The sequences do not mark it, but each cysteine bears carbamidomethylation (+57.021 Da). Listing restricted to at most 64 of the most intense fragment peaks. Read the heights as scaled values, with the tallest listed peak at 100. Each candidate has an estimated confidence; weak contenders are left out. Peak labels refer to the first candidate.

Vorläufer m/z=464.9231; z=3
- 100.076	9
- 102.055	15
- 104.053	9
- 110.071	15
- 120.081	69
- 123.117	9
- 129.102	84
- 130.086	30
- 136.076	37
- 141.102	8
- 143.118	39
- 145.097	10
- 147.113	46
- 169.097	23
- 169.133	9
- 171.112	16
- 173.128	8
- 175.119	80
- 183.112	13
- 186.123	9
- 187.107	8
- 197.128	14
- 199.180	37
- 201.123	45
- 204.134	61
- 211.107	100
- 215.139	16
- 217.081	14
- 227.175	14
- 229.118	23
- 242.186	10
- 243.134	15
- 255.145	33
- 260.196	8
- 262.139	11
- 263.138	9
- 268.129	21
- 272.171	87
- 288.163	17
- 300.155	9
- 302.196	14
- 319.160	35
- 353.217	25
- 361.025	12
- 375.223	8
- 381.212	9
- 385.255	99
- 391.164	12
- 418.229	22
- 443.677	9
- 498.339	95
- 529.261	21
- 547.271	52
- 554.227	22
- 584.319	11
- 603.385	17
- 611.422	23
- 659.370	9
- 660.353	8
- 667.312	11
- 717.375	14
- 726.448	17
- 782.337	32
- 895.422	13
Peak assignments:
175.119: y1 +R
272.171: y2 +P
385.255: y3 +I
498.339: y4 +I
611.422: y5 +L
726.448: y6 +D
391.164: b3 +M[Oxidation]DK
554.227: b4 +Y
667.312: b5 +I
782.337: b6 +D
895.422: b7 +L
255.145: y2-NH3
104.053: imm(M)
136.076: imm(Y)
Shortlist: {"M[Oxidation]DKYIDLIIPR": "very strong"}
Modified residues: oxidation on M1
Monoisotopic mass: 1391.7483 Da
Error: -0.6 ppm
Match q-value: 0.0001
Observed mass: 1391.747 Da
Residues the ladder does not order: M1-K3

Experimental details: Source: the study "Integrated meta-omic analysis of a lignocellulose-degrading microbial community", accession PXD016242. A cellulose-degrading, methane-producing microbial consortium (SEM1b) enriched from a biogas reactor was grown on spruce cellulose and sampled over its life cycle at eight time points in triplicate flasks. Metaproteomics, with metatranscriptomics and metabolomics, was used to estimate absolute protein and RNA levels and protein-to-RNA ratios per population over time. Sample details: organism: SEM1b microbial consortium (Ruminiclostridium thermocellum, Coprothermobacter proteolyticus, Methanothermobacter thermautotrophicus and others); material: cells from culture; medium: spruce cellulose medium; time: 18 h. Protease used: trypsin. The mass spectrometer used was Q Exactive, with HCD as the fragmentation method.